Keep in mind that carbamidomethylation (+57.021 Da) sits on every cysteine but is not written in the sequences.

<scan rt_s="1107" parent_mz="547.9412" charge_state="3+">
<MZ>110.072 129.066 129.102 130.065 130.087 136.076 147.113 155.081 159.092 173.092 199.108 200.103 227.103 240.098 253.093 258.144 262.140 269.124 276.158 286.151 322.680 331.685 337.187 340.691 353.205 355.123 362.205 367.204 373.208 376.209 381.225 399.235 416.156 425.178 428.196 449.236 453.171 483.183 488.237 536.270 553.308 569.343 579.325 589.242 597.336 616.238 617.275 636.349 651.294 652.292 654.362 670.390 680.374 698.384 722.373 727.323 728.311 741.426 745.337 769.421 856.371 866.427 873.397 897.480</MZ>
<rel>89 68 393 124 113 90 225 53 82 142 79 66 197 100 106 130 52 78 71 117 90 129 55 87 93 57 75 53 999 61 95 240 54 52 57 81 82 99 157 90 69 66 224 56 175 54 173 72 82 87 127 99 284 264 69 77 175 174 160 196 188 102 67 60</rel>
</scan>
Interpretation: ERLPTTAQQEDPEK (99%)
Elemental formula: C68H112N20O27 | Precursor error: +0.7 ppm | Intensity explained: 70% | Neutral mass: 1640.802 Da | Order not shown by the fragments: E1-R2, P4-T5
Explained peaks: [(129.102, "y1-H2O"), (130.087, "y1-NH3"), (147.113, "y1"), (155.081, "internal TA-H2O"), (173.092, "internal TA"), (199.108, "internal PT"), (200.103, "internal AQ"), (227.103, "internal PE"), (258.144, "y2-H2O"), (269.124, "b2-NH3"), (276.158, "y2"), (286.151, "b2"), (340.691, "b6-H2O++"), (373.208, "y3"), (376.209, "b7-H2O++"), (381.225, "b3-H2O"), (399.235, "b3"), (428.196, "y7-H2O++"), (488.237, "y4"), (569.343, "a5"), (579.325, "b5-H2O"), (597.336, "b5"), (617.275, "y5"), (670.390, "a6"), (680.374, "b6-H2O"), (698.384, "b6"), (727.323, "y6-H2O"), (728.311, "y6-NH3"), (741.426, "a7"), (745.337, "y6"), (769.421, "b7"), (856.371, "y7-NH3"), (873.397, "y7"), (897.480, "b8")]
Probable second peptide in the scan: AEDHYWGQDSSSQK (3+, m/z 546.57): y3 362.205, y4 449.236, b4 453.171, y5 536.270, b5 616.238, y6 651.294

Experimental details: The sample: run type: standard. The fragmentation method was HCD. No biological sample was used; the peptides were synthesised.